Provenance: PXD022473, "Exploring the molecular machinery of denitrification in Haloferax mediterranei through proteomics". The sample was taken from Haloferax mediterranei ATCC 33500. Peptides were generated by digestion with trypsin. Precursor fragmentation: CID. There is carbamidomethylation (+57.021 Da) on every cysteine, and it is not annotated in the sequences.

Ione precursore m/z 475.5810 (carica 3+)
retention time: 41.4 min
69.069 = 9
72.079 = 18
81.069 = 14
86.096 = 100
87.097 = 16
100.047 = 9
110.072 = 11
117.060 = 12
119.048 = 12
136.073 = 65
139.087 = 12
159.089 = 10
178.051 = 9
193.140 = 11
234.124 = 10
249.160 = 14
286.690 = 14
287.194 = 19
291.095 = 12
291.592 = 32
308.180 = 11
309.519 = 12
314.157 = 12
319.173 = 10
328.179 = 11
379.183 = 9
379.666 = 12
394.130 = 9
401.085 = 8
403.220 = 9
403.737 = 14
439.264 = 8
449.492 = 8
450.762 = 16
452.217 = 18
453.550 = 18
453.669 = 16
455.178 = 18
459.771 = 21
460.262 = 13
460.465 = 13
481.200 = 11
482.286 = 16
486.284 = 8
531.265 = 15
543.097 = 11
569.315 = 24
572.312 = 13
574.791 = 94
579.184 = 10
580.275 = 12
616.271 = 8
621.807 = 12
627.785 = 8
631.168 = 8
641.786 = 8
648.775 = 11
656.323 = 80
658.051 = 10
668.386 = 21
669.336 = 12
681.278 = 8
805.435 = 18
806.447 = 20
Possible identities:
1) IYDDIHVSGHLR (0.99)
Molecular formula: C63H97N19O19
Theoretical neutral mass: 1423.7208 Da
Precursor error: +0.3 ppm
Observed mass: 1423.721 Da
Residues the ladder does not order: G9-R12
Peak labels:
- 482.286: y4
- 569.315: y5
- 668.386: y6
- 805.435: y7
- 403.220: y7²⁺
- 459.771: y8²⁺
- 574.791: y10²⁺
- 656.323: y11²⁺
- 379.183: b6²⁺
- 450.762: y8-H2O²⁺
- 249.160: a2
- 72.079: immonium V
- 86.096: immonium L/I
- 110.072: immonium H
- 136.073: immonium Y
- 87.097: immonium L/I M+1